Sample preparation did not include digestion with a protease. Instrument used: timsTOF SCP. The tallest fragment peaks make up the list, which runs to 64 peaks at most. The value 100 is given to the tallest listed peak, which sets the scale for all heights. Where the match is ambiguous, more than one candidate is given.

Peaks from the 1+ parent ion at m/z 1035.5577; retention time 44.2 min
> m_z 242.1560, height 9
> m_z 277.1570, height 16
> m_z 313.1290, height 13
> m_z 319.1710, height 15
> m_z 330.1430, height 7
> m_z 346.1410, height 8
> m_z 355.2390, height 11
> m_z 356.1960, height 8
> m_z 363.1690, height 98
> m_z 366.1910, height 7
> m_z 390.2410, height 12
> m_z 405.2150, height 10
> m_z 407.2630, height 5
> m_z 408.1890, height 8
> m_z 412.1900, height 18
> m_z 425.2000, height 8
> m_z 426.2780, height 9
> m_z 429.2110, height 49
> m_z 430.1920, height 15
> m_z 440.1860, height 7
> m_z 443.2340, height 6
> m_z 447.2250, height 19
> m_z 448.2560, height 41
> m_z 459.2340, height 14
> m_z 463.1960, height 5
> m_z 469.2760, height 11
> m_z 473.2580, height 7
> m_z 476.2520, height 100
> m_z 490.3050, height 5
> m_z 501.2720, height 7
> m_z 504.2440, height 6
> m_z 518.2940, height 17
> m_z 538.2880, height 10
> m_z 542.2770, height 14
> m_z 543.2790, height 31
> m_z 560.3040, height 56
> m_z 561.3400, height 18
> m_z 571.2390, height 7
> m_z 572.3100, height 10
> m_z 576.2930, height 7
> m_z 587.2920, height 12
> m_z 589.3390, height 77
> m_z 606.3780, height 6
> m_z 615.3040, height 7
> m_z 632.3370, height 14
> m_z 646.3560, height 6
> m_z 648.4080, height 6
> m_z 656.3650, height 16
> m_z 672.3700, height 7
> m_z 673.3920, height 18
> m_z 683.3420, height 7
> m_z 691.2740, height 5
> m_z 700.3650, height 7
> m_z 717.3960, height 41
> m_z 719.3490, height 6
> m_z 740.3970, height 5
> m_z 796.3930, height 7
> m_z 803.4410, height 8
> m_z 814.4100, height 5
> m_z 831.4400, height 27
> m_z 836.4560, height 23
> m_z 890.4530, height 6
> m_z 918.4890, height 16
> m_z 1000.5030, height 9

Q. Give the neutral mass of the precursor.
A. Taking the proton mass 1.00728 off the m/z and then multiplying by 1 gives 1034.550 Da.

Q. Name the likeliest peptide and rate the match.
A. AQYLLQNSV (secure, 99%)

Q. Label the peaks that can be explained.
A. 242.1560: LQ internal; 277.1570: YL internal; 330.1430: QNS internal; 355.2390: LLQ internal; 356.1960: LQN internal; 363.1690: b3; 390.2410: YLL internal; 405.2150: QYL internal; 429.2110: y4-18; 430.1920: y4-17; 443.2340: LQNS internal; 447.2250: y4; 448.2560: a4; 469.2760: LLQN internal; 476.2520: b4; 518.2940: QYLL internal; 543.2790: y5-17; 560.3040: y5; 561.3400: a5; 572.3100: b5-17; 589.3390: b5; 656.3650: y6-17; 673.3920: y6; 700.3650: b6-17; 717.3960: b6; 803.4410: a7; 814.4100: b7-17; 831.4400: b7; 836.4560: y7

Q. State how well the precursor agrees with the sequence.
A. We calculate m/z 1035.5469, so the error is +10.4 ppm.

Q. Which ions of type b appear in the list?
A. b3, b4, b5, b6 and b7.

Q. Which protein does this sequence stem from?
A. Heterogeneous nuclear ribonucleoprotein K (HNRNPK, P61978), residues 447 to 455.